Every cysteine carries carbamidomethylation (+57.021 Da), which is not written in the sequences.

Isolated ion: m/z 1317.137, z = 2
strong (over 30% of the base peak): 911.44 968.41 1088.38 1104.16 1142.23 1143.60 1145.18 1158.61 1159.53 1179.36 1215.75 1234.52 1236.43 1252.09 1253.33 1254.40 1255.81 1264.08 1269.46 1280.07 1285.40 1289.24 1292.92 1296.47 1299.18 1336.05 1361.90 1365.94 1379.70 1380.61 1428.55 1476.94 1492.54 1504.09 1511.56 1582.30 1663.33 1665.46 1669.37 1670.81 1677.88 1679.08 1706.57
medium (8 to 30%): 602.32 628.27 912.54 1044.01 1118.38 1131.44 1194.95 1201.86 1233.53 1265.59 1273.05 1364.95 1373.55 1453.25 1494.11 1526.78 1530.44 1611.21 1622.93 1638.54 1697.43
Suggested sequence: [Gln->pyro-Glu]-QSSGDGLVNDGQIFTGYPVIGFNHK (strong, 90%)
Elemental formula: C118H173N31O38
Calculated monoisotopic mass: 2632.2558 Da
Bonds covered: 7 of 24
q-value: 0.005
Protein match: FAD-binding PCMH-type domain-containing protein (KP509_31G007000, A0A8T2QVE2)
Location: 338-362
Organism: Ceratopteris richardii
Stretches of unproven order: Q1-L7, V8-D10, G11-Q12, F14-T15, G16-Y17, P18-I20, G21-K25
Peak assignments:
| m/z | ion |
|---|---|
| 602.32 | y5 |
| 628.27 | b7 |
| 911.44 | y8 |
| 912.54 | y8 M+1 |
| 1131.44 | y10 |
| 1254.40 | b13 |
| 1373.55 | a14 |
| 1379.70 | y12 |
| 1380.61 | y12 M+1 |
| 1492.54 | y13 |
| 1677.88 | y15 |

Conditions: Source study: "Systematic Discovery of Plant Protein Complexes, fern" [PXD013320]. Biological source: Ceratopteris richardii. Recorded for this sample: run type: fraction series; material: frond extract; extract: native extract, size exclusion chromatography. The sample was digested using trypsin. Instrument: Orbitrap Fusion. Fragment tolerance: 0.5 m/z.